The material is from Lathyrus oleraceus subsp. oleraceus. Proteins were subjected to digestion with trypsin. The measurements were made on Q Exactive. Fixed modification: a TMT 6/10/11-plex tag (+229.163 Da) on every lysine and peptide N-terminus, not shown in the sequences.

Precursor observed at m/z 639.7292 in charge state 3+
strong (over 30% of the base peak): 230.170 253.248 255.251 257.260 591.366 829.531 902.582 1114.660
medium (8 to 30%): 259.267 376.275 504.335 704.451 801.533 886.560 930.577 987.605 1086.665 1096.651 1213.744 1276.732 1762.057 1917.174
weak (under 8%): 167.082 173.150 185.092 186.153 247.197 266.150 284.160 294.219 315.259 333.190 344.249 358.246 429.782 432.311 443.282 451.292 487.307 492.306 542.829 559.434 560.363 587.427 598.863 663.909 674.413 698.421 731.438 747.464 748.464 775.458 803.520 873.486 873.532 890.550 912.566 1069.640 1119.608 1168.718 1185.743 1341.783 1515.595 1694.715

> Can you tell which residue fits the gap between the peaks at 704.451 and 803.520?
A gap of 99.069 fits valine (V), residue mass 99.068.

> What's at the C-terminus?
That is lysine (K).

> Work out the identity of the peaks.
- 230.170: whole tag
- 266.150: internal PSV-H2O
- 284.160: internal PSV
- 294.219: b(1)++
- 358.246: b(2)++
- 376.275: y(1)
- 487.307: y(2)-NH3
- 504.335: y(2)
- 559.434: a(1)
- 587.427: b(1)
- 591.366: y(3)
- 663.909: b(8)++
- 698.421: b(9)-H2O++
- 704.451: y(4)
- 801.533: a(3)
- 803.520: y(5)
- 829.531: b(3)
- 873.532: y(6)-NH3
- 890.550: y(6)
- 902.582: a(4)
- 912.566: b(4)-H2O
- 930.577: b(4)
- 987.605: y(7)
- 1086.665: a(6)
- 1096.651: b(6)-H2O
- 1114.660: b(6)
- 1917.174: p

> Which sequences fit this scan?
KQNTPSVLSQK (confidence 99%)

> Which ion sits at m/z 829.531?
At m/z 829.531: b(3), corresponding to the first 3 residues (KQN), charge 1+.

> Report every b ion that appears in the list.
b1, b2, b3, b4, b6 and b8.

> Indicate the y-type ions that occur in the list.
y1, y2, y3, y4, y5, y6 and y7.